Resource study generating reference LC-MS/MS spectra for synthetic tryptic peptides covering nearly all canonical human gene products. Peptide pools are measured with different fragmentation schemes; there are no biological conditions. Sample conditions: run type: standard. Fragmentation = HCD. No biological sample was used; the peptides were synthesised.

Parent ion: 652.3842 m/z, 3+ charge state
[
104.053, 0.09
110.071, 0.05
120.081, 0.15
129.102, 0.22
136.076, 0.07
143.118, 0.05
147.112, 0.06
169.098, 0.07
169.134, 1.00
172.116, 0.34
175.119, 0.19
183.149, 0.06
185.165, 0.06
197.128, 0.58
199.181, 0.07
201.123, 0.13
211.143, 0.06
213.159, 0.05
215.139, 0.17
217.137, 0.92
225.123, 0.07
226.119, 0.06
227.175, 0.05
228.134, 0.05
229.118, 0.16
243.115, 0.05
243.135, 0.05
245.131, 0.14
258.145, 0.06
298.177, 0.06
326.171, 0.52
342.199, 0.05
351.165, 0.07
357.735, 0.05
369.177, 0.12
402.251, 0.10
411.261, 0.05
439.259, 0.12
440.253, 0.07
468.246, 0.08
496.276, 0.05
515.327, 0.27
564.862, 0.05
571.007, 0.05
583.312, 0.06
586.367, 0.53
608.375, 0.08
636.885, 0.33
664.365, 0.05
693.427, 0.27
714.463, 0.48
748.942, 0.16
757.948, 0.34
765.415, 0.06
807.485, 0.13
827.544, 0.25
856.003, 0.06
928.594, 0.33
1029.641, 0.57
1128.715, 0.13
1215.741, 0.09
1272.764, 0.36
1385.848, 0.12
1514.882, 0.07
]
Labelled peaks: 175.119 -> y1; 515.327 -> y4; 586.367 -> y5; 714.463 -> y6; 357.735 -> y6²⁺; 827.544 -> y7; 928.594 -> y8; 1029.641 -> y9; 1128.715 -> y10; 564.862 -> y10²⁺; 1215.741 -> y11; 608.375 -> y11²⁺; 1272.764 -> y12; 636.885 -> y12²⁺; 1385.848 -> y13; 693.427 -> y13²⁺; 1514.882 -> y14; 757.948 -> y14²⁺; 807.485 -> y15²⁺; 856.003 -> y16²⁺; 571.007 -> y16³⁺; 245.131 -> b2; 748.942 -> y14-H2O²⁺; 217.137 -> a2; 169.134 -> internal PV-CO; 183.149 -> internal LP-CO; 197.128 -> internal PV; 201.123 -> internal VT; 211.143 -> internal LP; 215.139 -> internal TL; 225.123 -> internal EL-H2O; 228.134 -> internal LN; 229.118 -> internal VE; 243.135 -> internal EL; 258.145 -> internal LGS; 326.171 -> internal PVE; 496.276 -> internal PVELG; 583.312 -> internal PVELGS; 104.053 -> M immonium
Assignment: MLPVELGSVTTLKALNLR, firm
Measured neutral mass: 1954.131 Da
Order not fixed by the main ion series: M1-L2, L15-L17